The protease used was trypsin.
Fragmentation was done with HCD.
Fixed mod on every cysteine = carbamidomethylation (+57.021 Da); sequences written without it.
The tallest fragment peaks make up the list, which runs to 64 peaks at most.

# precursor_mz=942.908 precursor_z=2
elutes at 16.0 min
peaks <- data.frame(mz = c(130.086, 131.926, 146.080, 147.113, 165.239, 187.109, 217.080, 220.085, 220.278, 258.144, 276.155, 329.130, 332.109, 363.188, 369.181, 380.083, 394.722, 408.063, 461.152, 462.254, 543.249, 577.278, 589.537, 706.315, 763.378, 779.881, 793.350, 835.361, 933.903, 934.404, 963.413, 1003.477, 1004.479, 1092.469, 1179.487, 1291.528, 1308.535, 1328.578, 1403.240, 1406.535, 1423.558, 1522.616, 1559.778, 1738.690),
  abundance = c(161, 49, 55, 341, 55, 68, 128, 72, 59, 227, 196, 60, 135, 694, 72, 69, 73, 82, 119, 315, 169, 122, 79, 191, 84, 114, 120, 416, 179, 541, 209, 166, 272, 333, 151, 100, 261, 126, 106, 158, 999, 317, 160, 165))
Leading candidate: RQEEYEQESEDVSEK, very strong, 99%
Modifications: none
Elemental formula: C76H117N21O35
Theoretical neutral mass: 1883.8021 Da
Explained intensity: 80%
Bonds covered: 11 of 14
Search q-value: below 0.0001
Measured neutral mass: 1883.801 Da
Marked peaks: y1 = 147.113, y2 = 276.155, y3 = 363.188, y4 = 462.254, y5 = 577.278, y7 = 793.350, b4 = 543.249, b5 = 706.315, b6 = 835.361, b7 = 963.413, b8 = 1092.469, b9 = 1179.487, b10 = 1308.535, b11 = 1423.558, b12 = 1522.616, b14 = 1738.690, y1-NH3 = 130.086, y2-H2O = 258.144, b10-NH3 = 1291.528, b11-NH3 = 1406.535, parent-H2O++ = 933.903, parent-NH3++ = 934.404, int. VS = 187.109, int. ES = 217.080, int. SED = 332.109, int. ESED = 461.152